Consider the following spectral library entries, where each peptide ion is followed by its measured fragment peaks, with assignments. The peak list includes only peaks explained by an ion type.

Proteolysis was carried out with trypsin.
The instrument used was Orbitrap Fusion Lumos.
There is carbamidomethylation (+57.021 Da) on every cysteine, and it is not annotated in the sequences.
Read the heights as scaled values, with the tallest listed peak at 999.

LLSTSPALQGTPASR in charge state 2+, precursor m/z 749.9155
141.102 18 internal PA-CO
169.097 41 internal PA
173.129 15 internal LS-CO
175.118 48 y1
199.180 212 a2
201.122 45 internal LS
227.175 125 b2
256.129 22 internal SPA
282.180 22 internal PAL
296.196 43 b3-H2O
314.206 38 b3
389.204 12 internal LSTS
397.246 21 b4-H2O
410.241 18 internal PALQ
413.214 27 y4-NH3
430.240 134 y4
484.275 22 b5-H2O
531.289 28 y5
542.788 15 y11++
588.309 181 y6
699.343 27 y7-NH3
716.366 190 y7
829.451 123 y8
900.485 75 y9
980.515 32 y10-NH3
997.540 999 y10
1066.560 31 y11-H2O
1084.572 169 y11
1185.617 115 y12
1272.652 275 y13
Probability correct: 0.99

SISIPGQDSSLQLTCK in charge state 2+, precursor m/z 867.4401
101.071 87 immonium Q
130.086 23 y1-NH3
147.112 31 y1
173.128 436 a2
186.087 24 internal GQ
201.123 296 b2
242.150 46 internal LQ
270.144 614 b3-H2O
283.140 100 internal PGQ
288.155 300 b3
307.143 79 y2
355.232 46 internal LQL
383.228 58 b4-H2O
398.164 107 internal PGQD
408.190 83 y3
521.272 80 y4
632.305 33 y5-NH3
649.332 77 y5
658.815 47 y12-NH3++
762.422 56 y6
849.443 72 y7
936.483 154 y8
1051.509 131 y9
1236.582 101 y11
1333.637 999 y12
Probability correct: 0.99

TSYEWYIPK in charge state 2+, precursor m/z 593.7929
129.102 186 y1-H2O
130.086 47 y1-NH3
136.076 615 immonium Y
147.113 172 y1
159.091 76 immonium W
161.092 475 a2
171.076 34 b2-H2O
189.087 265 b2
226.155 123 y2-H2O
227.139 61 y2-NH3
244.165 999 y2
334.139 108 b3-H2O
357.249 133 y3
380.145 41 internal SYE
461.181 80 internal YEW-H2O
479.192 365 internal YEW
520.311 70 y4
566.222 41 internal SYEW
642.254 162 internal YEWY
706.392 263 y5
835.436 216 y6
998.496 219 y7
1085.528 86 y8
Probability correct: 0.99

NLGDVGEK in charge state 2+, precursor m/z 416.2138
102.055 25 immonium E
129.102 222 y1-H2O
130.086 151 y1-NH3
147.113 298 y1
157.097 23 internal VG
159.076 15 internal GE-CO
171.112 14 internal LG
187.071 41 internal GE
187.107 21 internal DV-CO
200.139 999 a2
211.107 30 b2-NH3
215.102 18 internal DV
228.134 82 b2
258.144 112 y2-H2O
272.123 55 internal GDV
276.154 98 y2
286.139 59 internal LGD
315.164 40 y3-H2O
329.145 63 internal GDVG
333.176 548 y3
383.156 20 b4-NH3
414.235 30 y4-H2O
432.244 577 y4
530.241 12 y5-NH3
539.244 11 b6-NH3
547.271 132 y5
586.279 52 y6-H2O
604.292 880 y6
717.374 111 y7
Probability correct: 0.99

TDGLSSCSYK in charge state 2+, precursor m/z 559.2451
129.102 29 y1-H2O
130.086 18 y1-NH3
133.043 20 immonium C(cam)
136.076 14 immonium Y
143.118 64 internal GL-CO
145.061 20 internal DG-CO
147.113 62 y1
171.112 18 internal GL
173.055 38 internal DG
189.087 251 a2
199.072 19 b2-H2O
217.081 374 b2
240.134 34 internal GLS-H2O
248.069 15 internal SC
256.093 55 b3-H2O
258.144 29 internal GLS
274.103 459 b3
286.138 19 internal DGL
310.176 95 y2
317.089 24 internal SSC-H2O
335.100 24 internal SSC
359.191 87 a4
369.177 12 b4-H2O
387.187 26 b4
397.207 110 y3
422.133 22 internal SSCS
442.198 17 y8-H2O++
456.210 11 b5-H2O
557.239 117 y4
644.269 241 y5
713.291 51 y6-H2O
731.301 999 y6
844.384 141 y7
883.394 36 y8-H2O
901.406 723 y8
998.416 31 y9-H2O
1016.432 192 y9
Probability correct: 0.99

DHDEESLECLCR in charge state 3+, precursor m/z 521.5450
102.055 184 immonium E
110.071 52 immonium H
133.043 117 immonium C(cam)
158.092 34 y1-NH3
175.119 174 y1
225.098 136 a2
246.128 44 internal CL-CO
253.094 78 b2
274.121 49 internal CL
304.637 35 y4++
318.123 94 y2-NH3
335.148 352 y2
348.117 37 b6-H2O++
368.120 112 b3
448.234 425 y3
497.161 81 b4
591.241 39 y4-NH3
608.265 999 y4
695.224 480 b6-H2O
713.233 439 b6
719.295 284 y5-H2O
737.305 804 y5
808.309 142 b7-H2O
826.317 111 b7
955.360 46 b8
Probability correct: 0.99